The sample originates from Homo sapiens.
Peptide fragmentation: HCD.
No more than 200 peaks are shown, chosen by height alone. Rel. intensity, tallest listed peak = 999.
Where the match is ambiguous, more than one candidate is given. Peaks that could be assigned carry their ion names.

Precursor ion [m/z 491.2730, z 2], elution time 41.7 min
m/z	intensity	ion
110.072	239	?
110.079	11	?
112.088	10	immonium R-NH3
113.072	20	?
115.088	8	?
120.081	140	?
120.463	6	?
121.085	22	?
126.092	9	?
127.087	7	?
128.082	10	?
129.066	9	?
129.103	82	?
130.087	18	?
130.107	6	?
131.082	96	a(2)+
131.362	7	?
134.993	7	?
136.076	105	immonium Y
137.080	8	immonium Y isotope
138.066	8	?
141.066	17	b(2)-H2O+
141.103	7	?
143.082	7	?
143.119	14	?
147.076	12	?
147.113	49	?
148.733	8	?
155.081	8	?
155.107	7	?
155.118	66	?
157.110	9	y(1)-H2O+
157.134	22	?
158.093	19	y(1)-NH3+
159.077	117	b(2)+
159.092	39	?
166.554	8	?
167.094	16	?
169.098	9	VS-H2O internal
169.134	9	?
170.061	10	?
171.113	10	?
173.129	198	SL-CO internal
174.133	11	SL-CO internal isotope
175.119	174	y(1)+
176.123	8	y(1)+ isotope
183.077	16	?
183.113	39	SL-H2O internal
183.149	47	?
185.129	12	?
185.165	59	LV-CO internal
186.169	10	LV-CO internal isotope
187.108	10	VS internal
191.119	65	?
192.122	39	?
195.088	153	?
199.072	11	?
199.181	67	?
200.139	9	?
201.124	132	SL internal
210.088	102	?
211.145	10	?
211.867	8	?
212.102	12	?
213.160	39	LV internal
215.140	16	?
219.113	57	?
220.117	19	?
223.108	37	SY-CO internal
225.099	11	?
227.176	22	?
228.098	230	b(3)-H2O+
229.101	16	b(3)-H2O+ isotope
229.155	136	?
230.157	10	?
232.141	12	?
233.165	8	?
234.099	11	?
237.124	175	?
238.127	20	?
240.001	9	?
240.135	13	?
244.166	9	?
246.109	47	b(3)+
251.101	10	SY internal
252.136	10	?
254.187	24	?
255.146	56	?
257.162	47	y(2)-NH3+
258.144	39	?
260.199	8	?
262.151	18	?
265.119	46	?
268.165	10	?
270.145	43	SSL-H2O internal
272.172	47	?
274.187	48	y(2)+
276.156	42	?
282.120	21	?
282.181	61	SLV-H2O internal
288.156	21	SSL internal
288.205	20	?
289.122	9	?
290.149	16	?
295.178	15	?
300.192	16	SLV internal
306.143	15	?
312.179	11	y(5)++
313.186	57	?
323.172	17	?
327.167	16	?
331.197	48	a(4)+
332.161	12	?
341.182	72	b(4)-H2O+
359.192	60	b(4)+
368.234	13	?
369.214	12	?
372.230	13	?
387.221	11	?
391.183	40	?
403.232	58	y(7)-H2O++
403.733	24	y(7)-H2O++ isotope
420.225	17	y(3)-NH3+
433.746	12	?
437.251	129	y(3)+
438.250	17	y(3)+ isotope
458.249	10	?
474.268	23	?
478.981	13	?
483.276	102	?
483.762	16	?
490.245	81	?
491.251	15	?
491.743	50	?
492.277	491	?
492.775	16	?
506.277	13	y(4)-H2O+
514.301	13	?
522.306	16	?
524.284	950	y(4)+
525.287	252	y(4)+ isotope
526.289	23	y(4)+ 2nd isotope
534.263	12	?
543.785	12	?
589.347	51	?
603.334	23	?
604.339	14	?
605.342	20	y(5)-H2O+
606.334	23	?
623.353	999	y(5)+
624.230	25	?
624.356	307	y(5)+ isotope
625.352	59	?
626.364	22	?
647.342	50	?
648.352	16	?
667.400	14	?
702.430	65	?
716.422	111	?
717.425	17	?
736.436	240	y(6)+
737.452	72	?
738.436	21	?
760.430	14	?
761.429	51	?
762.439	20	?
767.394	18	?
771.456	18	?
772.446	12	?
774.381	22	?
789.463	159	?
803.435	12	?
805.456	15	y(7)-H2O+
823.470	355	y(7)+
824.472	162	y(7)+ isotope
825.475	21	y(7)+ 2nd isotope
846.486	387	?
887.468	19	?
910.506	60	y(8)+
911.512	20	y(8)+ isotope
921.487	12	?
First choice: ASSLVSYVR, 99%
Chemical formula: C43H72N12O14 | Theoretical neutral mass: 980.5291 Da | Backbone bonds with an ion: 8 of 8 | Protein: Protein FAM234B (FAM234B, A2RU67) | Protein's organism: Homo sapiens | Measured neutral mass: 980.531 Da | Order taken from the database: none